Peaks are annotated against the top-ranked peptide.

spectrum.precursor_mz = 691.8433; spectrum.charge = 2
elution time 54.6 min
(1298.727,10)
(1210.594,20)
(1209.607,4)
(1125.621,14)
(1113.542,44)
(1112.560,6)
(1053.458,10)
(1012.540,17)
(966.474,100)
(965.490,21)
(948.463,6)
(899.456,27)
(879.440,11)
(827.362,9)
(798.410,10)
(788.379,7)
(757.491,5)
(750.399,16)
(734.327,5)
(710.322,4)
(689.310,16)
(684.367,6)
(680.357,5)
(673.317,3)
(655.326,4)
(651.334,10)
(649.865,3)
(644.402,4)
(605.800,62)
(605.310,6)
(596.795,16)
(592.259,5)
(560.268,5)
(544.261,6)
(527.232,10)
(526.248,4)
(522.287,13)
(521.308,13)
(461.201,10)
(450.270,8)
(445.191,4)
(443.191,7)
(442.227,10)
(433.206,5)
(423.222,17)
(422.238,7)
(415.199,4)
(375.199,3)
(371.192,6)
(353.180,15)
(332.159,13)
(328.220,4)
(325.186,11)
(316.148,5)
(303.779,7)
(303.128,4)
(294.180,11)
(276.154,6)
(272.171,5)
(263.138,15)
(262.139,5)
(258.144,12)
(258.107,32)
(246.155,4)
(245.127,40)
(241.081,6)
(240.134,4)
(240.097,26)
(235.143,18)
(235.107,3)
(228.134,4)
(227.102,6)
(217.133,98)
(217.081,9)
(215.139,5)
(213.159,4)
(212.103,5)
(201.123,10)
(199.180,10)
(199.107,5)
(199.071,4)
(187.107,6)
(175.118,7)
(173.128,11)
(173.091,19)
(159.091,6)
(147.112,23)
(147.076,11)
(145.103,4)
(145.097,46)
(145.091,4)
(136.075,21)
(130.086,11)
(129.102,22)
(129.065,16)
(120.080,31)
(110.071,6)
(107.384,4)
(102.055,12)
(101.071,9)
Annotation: y(1) +K at 147.112 | y(2) +Q[Deamidated] at 276.154 | y(3) +F at 423.222 | y(4) +V at 522.287 | y(5) +E at 651.334 | y(6) +V at 750.399 | y(7) +E at 879.440 | y(8) +S at 966.474 | y(9) +F at 1113.542 | y(10) +P at 1210.594 | y(10)²⁺ at 605.800 | b(2) +TA at 173.091 | y(1)-H2O at 129.102 | y(1)-NH3 at 130.086 | y(2)-H2O at 258.144 | y(8)-H2O at 948.463 | y(10)-H2O²⁺ at 596.795 | a(2) at 145.097 | internal-SEV at 316.148 | internal-PFS at 332.159 | internal-SEVE at 445.191 | internal-PFSE at 461.201 | internal-PFSEV at 560.268 | internal-PFSEVE at 689.310 | E immonium at 102.055 | F immonium at 120.080
Best match: TAPFSEVEVFQ[Deamidated]K
Estimated probability: 99%
Modified residues: deamidation on Q11
Calculated monoisotopic mass: 1381.6765 Da
Precursor error: -3.3 ppm
Intensity explained: 42%
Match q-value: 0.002
Residues whose order the peaks leave open: T1-A2

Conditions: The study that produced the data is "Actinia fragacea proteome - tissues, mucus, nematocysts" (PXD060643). The sample was sourced from Actinia fragacea. The sample: extract: SDT buffer protein extract, trypsin digest. Peptides were produced with trypsin as the protease. Tandem mass spectra were obtained on Q Exactive HF by means of HCD fragmentation.